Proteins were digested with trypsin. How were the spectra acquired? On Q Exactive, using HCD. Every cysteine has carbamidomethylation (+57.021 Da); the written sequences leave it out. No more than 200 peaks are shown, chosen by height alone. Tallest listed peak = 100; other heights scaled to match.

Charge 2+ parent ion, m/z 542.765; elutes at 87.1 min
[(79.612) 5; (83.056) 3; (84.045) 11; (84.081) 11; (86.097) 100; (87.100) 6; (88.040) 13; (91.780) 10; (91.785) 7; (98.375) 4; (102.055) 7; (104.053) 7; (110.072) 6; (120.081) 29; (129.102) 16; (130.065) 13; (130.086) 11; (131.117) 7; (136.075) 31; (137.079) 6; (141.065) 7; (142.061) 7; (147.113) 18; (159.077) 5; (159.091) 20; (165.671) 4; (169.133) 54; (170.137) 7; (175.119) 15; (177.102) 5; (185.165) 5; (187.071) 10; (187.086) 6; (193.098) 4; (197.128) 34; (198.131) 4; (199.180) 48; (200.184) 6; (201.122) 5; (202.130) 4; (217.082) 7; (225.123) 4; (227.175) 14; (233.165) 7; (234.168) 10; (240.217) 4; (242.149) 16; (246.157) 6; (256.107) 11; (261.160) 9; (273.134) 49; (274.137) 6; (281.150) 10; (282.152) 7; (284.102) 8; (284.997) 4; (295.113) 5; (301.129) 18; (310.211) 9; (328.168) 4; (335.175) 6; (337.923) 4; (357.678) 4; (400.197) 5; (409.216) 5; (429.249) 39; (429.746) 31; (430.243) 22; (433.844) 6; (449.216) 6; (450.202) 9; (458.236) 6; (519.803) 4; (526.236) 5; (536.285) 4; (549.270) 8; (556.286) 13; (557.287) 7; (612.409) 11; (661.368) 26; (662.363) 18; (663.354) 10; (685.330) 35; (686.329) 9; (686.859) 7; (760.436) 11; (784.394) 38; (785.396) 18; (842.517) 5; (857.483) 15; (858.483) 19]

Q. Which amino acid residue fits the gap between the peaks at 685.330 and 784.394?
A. The peaks are 99.064 apart, matching valine (V) with residue mass 99.068.

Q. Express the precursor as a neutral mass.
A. With 1.00728 as the proton mass, (m/z − 1.00728) × 2 = 1083.515 Da.

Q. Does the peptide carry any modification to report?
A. No, there is none to report.

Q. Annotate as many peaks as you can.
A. imm E-18 84.045; imm E 102.055; imm F 120.081; imm Y 136.075; imm Y isotope 137.079; imm W 159.091; y1 175.119; y2 246.157; a2 273.134; a2 isotope 274.137; b2-17 284.102; b2 301.129; b3 400.197; y3 409.216; y4 556.286; y4 isotope 557.287; y5 685.330; y5 isotope 686.329; y6 784.394; y6 isotope 785.396

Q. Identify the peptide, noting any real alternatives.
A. NWVEFYAR
Confidence: very high, 99%

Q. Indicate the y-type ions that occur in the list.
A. y1, y2, y3, y4, y5 and y6.